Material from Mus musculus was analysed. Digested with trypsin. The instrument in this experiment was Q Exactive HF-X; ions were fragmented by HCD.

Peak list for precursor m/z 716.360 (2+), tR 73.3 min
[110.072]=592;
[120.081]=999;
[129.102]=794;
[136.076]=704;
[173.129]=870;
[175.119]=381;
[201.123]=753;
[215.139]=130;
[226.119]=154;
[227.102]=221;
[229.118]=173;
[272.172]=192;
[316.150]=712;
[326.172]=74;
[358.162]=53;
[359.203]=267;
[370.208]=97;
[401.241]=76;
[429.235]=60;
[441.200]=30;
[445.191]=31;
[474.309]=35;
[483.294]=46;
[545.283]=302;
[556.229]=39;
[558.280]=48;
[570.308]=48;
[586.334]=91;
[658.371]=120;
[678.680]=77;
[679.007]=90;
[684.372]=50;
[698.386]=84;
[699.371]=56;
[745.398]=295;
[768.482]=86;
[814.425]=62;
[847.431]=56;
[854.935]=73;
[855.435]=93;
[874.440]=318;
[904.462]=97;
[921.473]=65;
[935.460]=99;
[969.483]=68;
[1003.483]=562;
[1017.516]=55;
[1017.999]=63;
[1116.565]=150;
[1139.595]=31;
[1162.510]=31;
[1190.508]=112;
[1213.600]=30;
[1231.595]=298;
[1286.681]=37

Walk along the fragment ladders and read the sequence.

Precursor m/z = 716.360, charge = 2+, neutral mass = 1430.705 Da.

Take water plus a proton (19.018) as the start and read the y series from the C-terminus:
y1 175.119: +156.101 = R
y2 272.172: +97.053 = P
y3 359.203: +87.031 = S
y4 545.283: +186.080 = W
y5 658.371: +113.088 = L/I
y6 745.398: +87.027 = S
y7 874.440: +129.042 = E
y8 1003.483: +129.043 = E
y9 1116.565: +113.082 = L/I
y10 1231.595: +115.030 = D
Intact peptide (MH+) less the final y ion: 200.12 = tentatively L/I + S, or T + V, order unknown

b series from the N-terminal end, starting value H+ (1.007):
b2 201.123: +200.116 = tentatively L/I + S, or T + V, order unknown
b3 316.150: +115.027 = D
b4 429.235: +113.085 = L/I
b5 558.280: +129.045 = E

From these steps alone: [gap 200.116]DLEESLWSPR. Mass does not tell L from I, so L stands for either.

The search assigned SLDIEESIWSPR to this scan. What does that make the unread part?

SL accounts for the 200.116 gap (calc. 200.116).
Its calculated mass is 1430.704 Da, and the precursor gives 1430.705.

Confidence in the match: 0.99
Explained peaks: a2+ (173.129), b2+ (201.123), b3+ (316.150), y8+ (1003.483), y1+ (175.119), y7+ (874.440), y4+ (545.283), y10+ (1231.595), y6+ (745.398), y3+ (359.203), y2+ (272.172), internal LD (229.118), y9+ (1116.565), y5+ (658.371), a4+ (401.241), b4+ (429.235), internal DIE (358.162), b5+ (558.280)